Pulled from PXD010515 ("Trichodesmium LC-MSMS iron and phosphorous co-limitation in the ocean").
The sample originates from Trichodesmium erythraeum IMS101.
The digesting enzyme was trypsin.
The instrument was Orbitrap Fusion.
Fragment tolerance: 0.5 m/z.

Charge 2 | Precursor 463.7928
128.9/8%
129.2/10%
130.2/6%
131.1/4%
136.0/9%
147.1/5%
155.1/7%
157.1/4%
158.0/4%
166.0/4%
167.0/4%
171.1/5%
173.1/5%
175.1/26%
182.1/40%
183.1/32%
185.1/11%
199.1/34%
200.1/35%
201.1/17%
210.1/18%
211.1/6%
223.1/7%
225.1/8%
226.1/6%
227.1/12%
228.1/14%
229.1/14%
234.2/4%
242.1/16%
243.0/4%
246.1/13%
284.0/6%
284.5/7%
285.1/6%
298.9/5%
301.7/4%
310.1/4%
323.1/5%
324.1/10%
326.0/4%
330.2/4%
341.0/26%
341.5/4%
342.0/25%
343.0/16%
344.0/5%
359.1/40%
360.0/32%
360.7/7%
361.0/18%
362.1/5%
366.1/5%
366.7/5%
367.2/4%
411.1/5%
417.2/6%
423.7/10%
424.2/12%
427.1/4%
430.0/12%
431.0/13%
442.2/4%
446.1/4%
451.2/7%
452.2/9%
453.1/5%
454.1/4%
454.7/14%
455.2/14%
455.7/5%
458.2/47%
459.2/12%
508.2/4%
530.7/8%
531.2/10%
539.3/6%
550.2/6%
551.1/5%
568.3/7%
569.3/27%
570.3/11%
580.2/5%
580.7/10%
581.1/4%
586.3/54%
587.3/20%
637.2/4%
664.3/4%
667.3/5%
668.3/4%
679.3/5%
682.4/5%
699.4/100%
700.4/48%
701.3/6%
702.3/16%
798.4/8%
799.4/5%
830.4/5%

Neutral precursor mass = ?
925.571 Da, obtained as 2 × (m/z − 1.00728).

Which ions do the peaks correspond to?
y1 +R (175.1), y2 +A (246.1), y3 +I (359.1), y4 +V (458.2), y5 +Q (586.3), y6 +L (699.4), y7 +V (798.4), b2 +QV (228.1), b5 +LQV (568.3), y1-H2O (157.1), y2-NH3 (229.1), y5-NH3 (569.3), y6-NH3 (682.4), b2-H2O (210.1), b3-H2O (323.1), b3-NH3 (324.1), b4-H2O (451.2), b4-NH3 (452.2), b5-H2O (550.2), b6-NH3 (664.3), a2 (200.1), prec-H2O++ (454.7), y4 iso1 (459.2), y5-NH3 iso1 (570.3), y5 iso1 (587.3), y6 iso1 (700.4), y7 iso1 (799.4)

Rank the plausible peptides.
QVLQVIAR
Reliability: confident, 99%

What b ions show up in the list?
b2 and b5.